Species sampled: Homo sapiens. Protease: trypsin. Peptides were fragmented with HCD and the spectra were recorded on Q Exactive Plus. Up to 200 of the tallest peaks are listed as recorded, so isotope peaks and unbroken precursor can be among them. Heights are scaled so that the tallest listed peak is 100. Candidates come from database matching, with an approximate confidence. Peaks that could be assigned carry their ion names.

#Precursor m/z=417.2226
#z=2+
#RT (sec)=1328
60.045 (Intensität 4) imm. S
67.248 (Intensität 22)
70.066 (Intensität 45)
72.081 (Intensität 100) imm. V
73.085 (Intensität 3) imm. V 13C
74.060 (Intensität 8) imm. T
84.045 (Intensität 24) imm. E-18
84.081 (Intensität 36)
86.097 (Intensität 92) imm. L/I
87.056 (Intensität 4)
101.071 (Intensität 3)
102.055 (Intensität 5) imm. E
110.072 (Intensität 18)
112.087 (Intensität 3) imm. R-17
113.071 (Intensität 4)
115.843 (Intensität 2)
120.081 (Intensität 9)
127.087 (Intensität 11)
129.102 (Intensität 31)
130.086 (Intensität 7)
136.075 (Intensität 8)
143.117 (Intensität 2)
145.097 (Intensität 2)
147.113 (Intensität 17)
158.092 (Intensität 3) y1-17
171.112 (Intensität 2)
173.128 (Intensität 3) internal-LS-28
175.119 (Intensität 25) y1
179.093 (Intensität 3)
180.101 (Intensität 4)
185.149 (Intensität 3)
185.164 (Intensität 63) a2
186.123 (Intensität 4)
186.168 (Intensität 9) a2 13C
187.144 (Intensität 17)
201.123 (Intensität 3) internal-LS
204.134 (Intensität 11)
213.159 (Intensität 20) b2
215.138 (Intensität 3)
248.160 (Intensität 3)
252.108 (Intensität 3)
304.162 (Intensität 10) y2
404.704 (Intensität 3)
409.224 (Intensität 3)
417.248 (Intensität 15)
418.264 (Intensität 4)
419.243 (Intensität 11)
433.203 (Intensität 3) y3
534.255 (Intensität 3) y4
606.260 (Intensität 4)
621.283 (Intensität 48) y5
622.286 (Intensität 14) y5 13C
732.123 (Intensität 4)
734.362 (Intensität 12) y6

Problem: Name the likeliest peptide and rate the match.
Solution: VLSTEER 0.99

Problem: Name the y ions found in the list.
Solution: y1, y2, y3, y4, y5 and y6.

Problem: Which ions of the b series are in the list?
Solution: b2.

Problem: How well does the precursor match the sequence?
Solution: With a calculated m/z of 417.2218, the error comes to +1.9 ppm.

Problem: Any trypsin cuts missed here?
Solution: None present.